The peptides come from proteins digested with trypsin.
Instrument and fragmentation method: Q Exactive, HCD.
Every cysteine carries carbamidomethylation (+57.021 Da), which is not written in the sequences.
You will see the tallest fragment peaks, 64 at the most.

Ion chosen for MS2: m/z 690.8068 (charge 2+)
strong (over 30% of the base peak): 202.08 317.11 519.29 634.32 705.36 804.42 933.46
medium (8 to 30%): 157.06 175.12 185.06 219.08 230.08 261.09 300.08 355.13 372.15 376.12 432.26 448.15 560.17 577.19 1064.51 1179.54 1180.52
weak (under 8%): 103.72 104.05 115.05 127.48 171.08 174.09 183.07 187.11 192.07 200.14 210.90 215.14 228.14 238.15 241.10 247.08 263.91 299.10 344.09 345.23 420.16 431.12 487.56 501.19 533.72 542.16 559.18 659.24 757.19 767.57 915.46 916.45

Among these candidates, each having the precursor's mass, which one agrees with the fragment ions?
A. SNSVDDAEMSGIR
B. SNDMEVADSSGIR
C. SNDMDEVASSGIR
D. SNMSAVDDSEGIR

Answer: B, SNDMEVADSSGIR.

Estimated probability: 0.99
Assignments:
- 175.12: y1
- 345.23: y3
- 432.26: y4
- 519.29: y5
- 634.32: y6
- 705.36: y7
- 804.42: y8
- 933.46: y9
- 1064.51: y10
- 1179.54: y11
- 202.08: b2
- 317.11: b3
- 448.15: b4
- 577.19: b5
- 915.46: y9-H2O
- 916.45: y9-NH3
- 185.06: b2-NH3
- 299.10: b3-H2O
- 300.08: b3-NH3
- 431.12: b4-NH3
- 559.18: b5-H2O
- 560.17: b5-NH3
- 659.24: b6-NH3
- 174.09: a2
- 420.16: a4
- 219.08: int(DM-CO)
- 230.08: int(ND)
- 247.08: int(DM)
- 261.09: int(ME)
- 376.12: int(DME)
- 104.05: imm. M